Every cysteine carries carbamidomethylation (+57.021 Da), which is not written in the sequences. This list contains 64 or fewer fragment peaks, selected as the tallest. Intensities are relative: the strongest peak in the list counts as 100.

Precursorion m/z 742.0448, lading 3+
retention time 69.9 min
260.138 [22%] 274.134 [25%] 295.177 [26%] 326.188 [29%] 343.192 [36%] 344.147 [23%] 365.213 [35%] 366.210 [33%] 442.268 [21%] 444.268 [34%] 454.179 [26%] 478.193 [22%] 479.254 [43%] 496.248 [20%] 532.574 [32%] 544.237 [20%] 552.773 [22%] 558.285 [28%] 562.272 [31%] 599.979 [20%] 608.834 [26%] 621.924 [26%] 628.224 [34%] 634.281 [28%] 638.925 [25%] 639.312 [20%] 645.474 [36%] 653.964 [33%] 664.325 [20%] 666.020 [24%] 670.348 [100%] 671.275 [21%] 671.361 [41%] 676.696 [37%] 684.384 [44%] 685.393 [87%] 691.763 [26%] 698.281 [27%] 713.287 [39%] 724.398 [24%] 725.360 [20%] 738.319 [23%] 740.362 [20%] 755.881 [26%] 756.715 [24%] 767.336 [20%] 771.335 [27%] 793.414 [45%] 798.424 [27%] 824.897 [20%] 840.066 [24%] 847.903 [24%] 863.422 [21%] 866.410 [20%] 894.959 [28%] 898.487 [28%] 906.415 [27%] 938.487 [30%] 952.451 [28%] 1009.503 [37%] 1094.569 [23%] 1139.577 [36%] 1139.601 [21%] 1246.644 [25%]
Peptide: LTQVIENWTNQNLSFAAFK
Probability: 0.90
Runners-up: none
Chemical formula: C102H154N26O30; Theoretical neutral mass: 2223.1324 Da; Precursor error: -8.9 ppm; Intensity explained: 15%; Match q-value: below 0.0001; Neutral mass: 2223.113 Da
Fragment assignments:
y6	670.35
b6	684.38
y10	1139.58
b3	343.19
y3	365.21
b7	798.42

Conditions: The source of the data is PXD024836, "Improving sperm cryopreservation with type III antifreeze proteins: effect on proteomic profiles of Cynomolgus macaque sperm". Recorded for this sample: organism: Macaca fascicularis; material: sperm. The peptides result from digestion with trypsin. Measured on timsTOF Pro.